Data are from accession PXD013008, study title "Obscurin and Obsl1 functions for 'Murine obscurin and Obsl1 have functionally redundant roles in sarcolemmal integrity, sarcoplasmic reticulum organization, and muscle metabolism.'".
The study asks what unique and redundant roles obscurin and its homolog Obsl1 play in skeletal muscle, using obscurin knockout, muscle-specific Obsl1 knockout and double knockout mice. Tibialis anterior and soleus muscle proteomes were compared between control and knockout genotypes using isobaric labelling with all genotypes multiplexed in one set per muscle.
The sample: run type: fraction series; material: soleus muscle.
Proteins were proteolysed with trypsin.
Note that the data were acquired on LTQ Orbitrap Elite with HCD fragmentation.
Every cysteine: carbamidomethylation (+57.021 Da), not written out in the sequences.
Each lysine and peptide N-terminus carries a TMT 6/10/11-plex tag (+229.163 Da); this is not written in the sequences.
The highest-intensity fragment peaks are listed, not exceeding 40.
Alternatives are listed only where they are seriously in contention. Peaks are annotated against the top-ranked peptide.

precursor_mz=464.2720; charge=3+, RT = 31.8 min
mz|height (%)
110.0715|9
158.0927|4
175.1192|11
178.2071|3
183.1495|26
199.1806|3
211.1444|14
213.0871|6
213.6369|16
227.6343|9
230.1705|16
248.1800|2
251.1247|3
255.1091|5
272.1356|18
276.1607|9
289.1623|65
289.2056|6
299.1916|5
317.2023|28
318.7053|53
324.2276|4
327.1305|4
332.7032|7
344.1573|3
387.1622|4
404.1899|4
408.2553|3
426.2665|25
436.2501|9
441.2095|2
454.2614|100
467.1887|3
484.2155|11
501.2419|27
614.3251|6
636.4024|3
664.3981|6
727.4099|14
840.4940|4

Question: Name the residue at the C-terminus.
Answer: That is arginine (R).

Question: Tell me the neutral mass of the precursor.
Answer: (m/z − 1.00728) × 3 = 1389.794 Da.

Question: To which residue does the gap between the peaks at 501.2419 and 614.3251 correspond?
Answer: For a gap of 113.0832, the match is leucine or isoleucine (L/I), with residue mass 113.0841.

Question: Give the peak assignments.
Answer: y1 +R at 175.1192, y2 +N at 289.1623, y3 +D at 404.1899, y4 +P at 501.2419, y4(2+) at 251.1247, y5 +I at 614.3251, y6 +L at 727.4099, y7 +L at 840.4940, b1 +S at 317.2023, b2 +H at 454.2614, b2(2+) at 227.6343, b3(2+) +P at 276.1607, b4 +L at 664.3981, b4(2+) at 332.7032, y1-17 at 158.0927, y2-17 at 272.1356, y3-17 at 387.1622, y4-17 at 484.2155, b2-18 at 436.2501, a1 at 289.2056, a2 at 426.2665, a4 at 636.4024, int. PL-28 at 183.1495, int. PL at 211.1444, int. PD at 213.0871, int. PLL at 324.2276, int. PDN at 327.1305, immonium H at 110.0715, cleaved tag at 230.1705

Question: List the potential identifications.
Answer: SHPLLIPDNR - 0.99

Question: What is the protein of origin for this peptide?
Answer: EH domain-containing protein 3 (Ehd3, Q9QXY6), residues 259 to 268; number of other genes with the same peptide: 1.

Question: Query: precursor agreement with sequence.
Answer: We calculate m/z 464.2717, so the error is +0.7 ppm.

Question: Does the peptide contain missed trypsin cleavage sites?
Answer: No.